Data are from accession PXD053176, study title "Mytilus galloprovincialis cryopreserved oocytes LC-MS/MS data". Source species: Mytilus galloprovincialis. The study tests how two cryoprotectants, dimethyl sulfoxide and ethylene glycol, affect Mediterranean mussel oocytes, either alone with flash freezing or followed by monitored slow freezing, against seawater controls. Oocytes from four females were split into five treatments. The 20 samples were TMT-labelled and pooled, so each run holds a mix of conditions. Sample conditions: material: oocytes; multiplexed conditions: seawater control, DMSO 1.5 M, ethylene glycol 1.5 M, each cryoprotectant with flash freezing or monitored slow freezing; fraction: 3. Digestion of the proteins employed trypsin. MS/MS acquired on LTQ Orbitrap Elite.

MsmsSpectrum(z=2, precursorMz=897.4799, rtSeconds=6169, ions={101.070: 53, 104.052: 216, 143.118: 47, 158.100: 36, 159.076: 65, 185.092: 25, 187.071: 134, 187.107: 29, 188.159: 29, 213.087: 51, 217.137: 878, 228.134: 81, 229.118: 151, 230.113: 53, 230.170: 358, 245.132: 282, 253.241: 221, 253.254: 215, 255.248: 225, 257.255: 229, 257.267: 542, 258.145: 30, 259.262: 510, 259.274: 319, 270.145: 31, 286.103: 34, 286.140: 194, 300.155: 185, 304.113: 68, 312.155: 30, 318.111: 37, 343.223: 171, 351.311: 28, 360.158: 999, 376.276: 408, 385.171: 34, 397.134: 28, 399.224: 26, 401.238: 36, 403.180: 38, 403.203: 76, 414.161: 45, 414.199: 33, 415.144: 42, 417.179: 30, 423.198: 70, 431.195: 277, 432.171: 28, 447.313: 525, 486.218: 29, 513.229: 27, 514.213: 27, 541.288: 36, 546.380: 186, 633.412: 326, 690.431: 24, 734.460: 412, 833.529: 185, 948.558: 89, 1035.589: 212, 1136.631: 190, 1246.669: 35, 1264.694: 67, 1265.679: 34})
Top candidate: MIDAVQTSDVTSVAK(tmt) - confident
Chemical formula: C73[13C]4H133N18[15N]O27S
Precursor error: +0.5 ppm
Residues the ladder does not order: M1-I2
What each peak is:
101.07 Imm-Q
104.05 Imm-M
159.08 internal DA-CO
187.07 internal DA
187.11 internal SV
217.14 a2
228.13 internal VQ
229.12 internal ID
230.11 internal QT
230.17 tag ion
245.13 b2
258.15 internal SVA
286.10 internal TSD-H2O
286.14 internal DAV
300.16 internal IDA
304.11 internal TSD
360.16 b3
376.28 y1
399.22 internal IDAV
403.18 internal TSDV
403.20 a4
414.20 internal DAVQ
431.20 b4
432.17 internal QTSD
447.31 y2
546.38 y3
633.41 y4
734.46 y5
833.53 y6
948.56 y7
1035.59 y8
1136.63 y9
1264.69 y10